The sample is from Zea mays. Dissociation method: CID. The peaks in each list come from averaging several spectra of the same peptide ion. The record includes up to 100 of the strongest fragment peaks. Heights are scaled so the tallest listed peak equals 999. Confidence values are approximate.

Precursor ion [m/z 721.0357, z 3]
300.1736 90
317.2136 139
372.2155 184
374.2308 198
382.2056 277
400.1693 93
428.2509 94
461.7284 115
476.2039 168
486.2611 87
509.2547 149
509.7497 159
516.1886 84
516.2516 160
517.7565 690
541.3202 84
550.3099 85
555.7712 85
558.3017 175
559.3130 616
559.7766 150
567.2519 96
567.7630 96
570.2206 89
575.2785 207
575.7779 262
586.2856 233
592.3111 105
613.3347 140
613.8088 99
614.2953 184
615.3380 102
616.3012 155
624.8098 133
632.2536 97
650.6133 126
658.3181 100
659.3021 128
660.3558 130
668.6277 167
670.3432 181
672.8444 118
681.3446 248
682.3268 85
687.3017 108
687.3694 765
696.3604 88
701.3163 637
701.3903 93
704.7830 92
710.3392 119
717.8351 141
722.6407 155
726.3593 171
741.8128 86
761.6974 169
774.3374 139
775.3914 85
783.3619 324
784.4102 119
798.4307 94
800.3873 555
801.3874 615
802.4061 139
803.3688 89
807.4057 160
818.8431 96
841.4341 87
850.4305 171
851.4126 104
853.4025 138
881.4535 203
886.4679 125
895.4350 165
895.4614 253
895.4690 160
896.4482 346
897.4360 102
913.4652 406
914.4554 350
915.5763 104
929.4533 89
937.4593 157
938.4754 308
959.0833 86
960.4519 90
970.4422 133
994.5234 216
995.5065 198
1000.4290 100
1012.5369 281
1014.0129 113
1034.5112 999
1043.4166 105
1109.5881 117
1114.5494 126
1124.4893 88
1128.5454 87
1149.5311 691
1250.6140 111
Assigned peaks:
317.21,y3 +LGK
374.23,y4 +G
559.31,y6 +GQ
687.37,y7 +Q
850.43,y8 +Y
937.46,y9 +S
1034.51,y10 +P
517.76,y10^2
1149.53,y11 +D
575.28,y11^2
624.81,y12^2 +V
681.34,y13^2 +L
881.45,y16^2 +WDV
586.29,b5
701.32,b6 +D
800.39,b7 +V
913.47,b8 +L
1012.54,b9 +V
670.34,y7-17
509.25,y10-17^2
616.30,y12-17^2
672.84,y13-17^2
929.45,y17-17^2
382.21,b4-18
783.36,b7-17
895.47,b8-18
896.45,b8-17
994.52,b9-18
995.51,b9-17
558.30,a5
476.20,int(PSYQ)
509.75,y10-17^2 M+1
575.78,y11^2 M+1
914.46,b8 M+1
Proposed sequence: NATIWDVLVDPSYQGQGLGK
Est. probability: 0.99
Mods: none
Formula: C97H149N25O31
Stretches of unproven order: N1-I4, G15-Q16, L18-K20